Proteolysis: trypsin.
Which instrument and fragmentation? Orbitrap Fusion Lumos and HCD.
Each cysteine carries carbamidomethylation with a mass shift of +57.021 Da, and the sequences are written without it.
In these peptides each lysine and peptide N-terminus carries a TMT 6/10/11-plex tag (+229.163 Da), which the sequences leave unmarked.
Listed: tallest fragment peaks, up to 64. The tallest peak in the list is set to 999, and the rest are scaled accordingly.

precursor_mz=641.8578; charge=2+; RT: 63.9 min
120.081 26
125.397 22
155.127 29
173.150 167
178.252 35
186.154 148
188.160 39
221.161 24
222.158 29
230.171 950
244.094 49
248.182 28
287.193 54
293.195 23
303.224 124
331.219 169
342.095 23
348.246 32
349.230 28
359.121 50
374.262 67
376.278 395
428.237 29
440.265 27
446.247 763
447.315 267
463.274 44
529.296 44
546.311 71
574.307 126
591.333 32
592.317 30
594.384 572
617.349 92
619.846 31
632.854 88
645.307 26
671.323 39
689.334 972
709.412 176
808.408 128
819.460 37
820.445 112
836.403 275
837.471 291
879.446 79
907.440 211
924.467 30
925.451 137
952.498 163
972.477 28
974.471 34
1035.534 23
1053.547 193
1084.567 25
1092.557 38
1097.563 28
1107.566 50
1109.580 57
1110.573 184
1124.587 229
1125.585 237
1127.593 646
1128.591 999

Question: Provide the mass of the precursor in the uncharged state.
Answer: Subtract 1.00728 from the m/z and multiply the result by 2: 1281.701 Da.

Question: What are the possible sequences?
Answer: TDQDFAK, high

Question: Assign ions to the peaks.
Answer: imm. F (120.081) | whole tag (230.171) | int. DQ (244.094) | a1 (303.224) | b1 (331.219) | int. DQD (359.121) | y1 (376.278) | b2-H2O (428.237) | b2 (446.247) | y2 (447.315) | a3 (546.311) | b3 (574.307) | y3 (594.384) | parent-H2O^2+ (632.854) | b4-H2O (671.323) | b4 (689.334) | y4 (709.412) | a5 (808.408) | y5-H2O (819.460) | y5-NH3 (820.445) | b5 (836.403) | y5 (837.471) | a6 (879.446) | b6 (907.440) | y6 (952.498)

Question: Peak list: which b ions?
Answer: b1, b2, b3, b4, b5 and b6.

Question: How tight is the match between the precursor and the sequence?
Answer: From the calculated m/z, 641.8558, an error of +3.1 ppm follows.

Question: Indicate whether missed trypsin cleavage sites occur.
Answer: None present.